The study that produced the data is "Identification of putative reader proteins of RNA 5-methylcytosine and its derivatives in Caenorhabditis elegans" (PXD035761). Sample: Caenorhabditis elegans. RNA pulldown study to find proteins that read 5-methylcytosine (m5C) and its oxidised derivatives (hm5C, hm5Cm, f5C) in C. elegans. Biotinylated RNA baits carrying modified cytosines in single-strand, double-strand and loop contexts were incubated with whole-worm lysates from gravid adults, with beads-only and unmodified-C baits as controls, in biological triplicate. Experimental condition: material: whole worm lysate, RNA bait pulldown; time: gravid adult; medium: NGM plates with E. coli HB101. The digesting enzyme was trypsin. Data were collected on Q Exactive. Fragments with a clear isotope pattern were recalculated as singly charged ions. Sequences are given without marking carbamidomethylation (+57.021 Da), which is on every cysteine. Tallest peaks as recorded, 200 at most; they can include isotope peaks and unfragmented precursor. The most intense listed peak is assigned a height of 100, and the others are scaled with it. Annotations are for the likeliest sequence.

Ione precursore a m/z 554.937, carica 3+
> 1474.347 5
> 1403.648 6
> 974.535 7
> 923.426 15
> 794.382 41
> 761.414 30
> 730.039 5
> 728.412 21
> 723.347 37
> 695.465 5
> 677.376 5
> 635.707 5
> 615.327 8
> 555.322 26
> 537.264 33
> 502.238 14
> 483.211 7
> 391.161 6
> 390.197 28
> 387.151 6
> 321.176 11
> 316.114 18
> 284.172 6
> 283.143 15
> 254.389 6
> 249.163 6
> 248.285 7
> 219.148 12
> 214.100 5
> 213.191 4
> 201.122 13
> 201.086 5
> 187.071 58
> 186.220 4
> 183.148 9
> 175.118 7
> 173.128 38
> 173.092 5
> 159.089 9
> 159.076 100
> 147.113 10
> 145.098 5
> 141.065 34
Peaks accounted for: 147.113 is y1 | 284.172 is y2 | 502.238 is y4 | 615.327 is y5 | 728.412 is y6 | 187.071 is b2 | 794.382 is y14-H2O²⁺ | 159.076 is a2
Leading candidate: GEFVGGCDILISMHK
How sure: 90%
Modified residues: only the fixed ones
Elemental formula: C72H115N19O22S2
Matched intensity: 37%
Bonds covered: 6 of 14
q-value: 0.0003
Protein match: Glutaredoxin-related protein 5, mitochondrial (glrx-5, Q9XTU9)
Measured neutral mass: 1661.789 Da